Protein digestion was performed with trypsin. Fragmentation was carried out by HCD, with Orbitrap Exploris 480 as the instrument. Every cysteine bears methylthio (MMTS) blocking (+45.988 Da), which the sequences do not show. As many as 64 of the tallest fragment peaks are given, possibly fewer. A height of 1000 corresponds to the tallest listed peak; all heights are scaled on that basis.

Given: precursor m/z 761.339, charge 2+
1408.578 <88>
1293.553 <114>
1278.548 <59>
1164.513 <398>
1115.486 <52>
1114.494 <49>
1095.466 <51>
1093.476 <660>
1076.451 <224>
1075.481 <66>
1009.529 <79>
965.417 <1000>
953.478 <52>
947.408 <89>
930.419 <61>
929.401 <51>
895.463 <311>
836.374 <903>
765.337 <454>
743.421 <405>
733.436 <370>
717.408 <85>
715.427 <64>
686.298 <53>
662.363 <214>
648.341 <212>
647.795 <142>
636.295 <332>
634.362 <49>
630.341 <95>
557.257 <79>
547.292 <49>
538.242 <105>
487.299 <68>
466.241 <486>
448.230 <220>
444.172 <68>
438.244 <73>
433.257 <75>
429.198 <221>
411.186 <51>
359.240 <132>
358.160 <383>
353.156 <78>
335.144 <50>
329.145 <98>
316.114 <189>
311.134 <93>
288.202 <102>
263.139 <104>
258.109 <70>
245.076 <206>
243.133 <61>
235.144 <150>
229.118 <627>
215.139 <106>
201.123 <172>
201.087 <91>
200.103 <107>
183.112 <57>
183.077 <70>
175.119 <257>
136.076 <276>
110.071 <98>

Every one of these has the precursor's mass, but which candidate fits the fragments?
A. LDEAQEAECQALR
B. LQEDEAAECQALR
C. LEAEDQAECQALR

It's A: LDEAQEAECQALR. Matching b and y ions: 17 for A, 9 for B and 10 for C.

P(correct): 0.99
Peaks accounted for:
m/z 965.42: y8
m/z 836.37: y7
m/z 1093.48: y9
m/z 229.12: b2
m/z 765.34: y6
m/z 1164.51: y10
m/z 358.16: b3
m/z 636.30: y5
m/z 175.12: y1
m/z 1076.45: y9-NH3
m/z 429.20: b4
m/z 245.08: int(DE)
m/z 316.11: int(DEA)
m/z 201.12: a2
m/z 359.24: y3
m/z 1293.55: y11
m/z 200.10: int(AQ)
m/z 538.24: y9-H2O(2+)
m/z 288.20: y2
m/z 329.15: int(EAQ)
m/z 311.13: int(EAQ-H2O)
m/z 201.09: int(EA)
m/z 947.41: y8-H2O
m/z 1408.58: y12
m/z 557.26: b5
m/z 258.11: int(QE)
m/z 183.08: int(EA-H2O)
m/z 487.30: y4
m/z 444.17: int(DEAQ)
m/z 686.30: b6
m/z 411.19: b4-H2O